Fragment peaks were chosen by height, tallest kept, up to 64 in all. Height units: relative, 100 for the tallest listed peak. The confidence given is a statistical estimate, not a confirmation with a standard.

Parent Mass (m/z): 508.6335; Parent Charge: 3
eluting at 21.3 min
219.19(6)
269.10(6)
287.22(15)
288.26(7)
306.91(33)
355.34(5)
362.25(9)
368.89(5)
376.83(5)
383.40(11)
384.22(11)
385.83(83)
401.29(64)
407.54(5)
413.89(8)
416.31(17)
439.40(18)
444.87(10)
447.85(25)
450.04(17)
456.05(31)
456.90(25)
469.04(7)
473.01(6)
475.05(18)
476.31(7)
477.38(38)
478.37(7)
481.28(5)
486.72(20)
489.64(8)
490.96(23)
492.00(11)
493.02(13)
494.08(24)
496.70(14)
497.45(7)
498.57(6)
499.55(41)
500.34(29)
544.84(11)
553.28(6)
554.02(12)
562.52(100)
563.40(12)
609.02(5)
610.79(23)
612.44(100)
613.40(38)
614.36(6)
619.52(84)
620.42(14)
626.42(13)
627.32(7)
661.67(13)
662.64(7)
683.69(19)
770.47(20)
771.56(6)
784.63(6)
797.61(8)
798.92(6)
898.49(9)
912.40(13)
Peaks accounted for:
* 416.31 = y3 +KIR
* 612.44 = y5 +PV
* 306.91 = y5++
* 797.61 = y7 +GQ
* 898.49 = y8 +T
* 450.04 = y8++
* 562.52 = y10++ +PQ
* 619.52 = y11++ +N
* 683.69 = y12++ +K
* 456.05 = y12+++
* 287.22 = b3 +TGK
* 401.29 = b4 +N
* 626.42 = b6 +PQ
* 912.40 = b9 +TGQ
* 269.10 = b3-H2O
* 481.28 = b5-NH3
* 447.85 = b9-H2O++
* 613.40 = y5 iso1
Likeliest peptide: TGKNPQTGQPVKIR (prob. 99%)
Elemental formula: C65H114N22O20
Precursor error: +13.6 ppm
Cleavages seen: 7 of 13
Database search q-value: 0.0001
Order not fixed by the main ion series: T1-G2, P5-Q6, G8-Q9, P10-V11, K12-R14

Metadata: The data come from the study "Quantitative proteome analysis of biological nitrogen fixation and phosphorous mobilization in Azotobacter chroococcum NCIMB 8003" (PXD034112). Recorded for this sample: organism: Azotobacter chroococcum; strain: NCIMB 8003; material: cells. Protease used: trypsin. Fragmentation: CID; instrument: Orbitrap Fusion. Fragment tolerance: 0.5 m/z.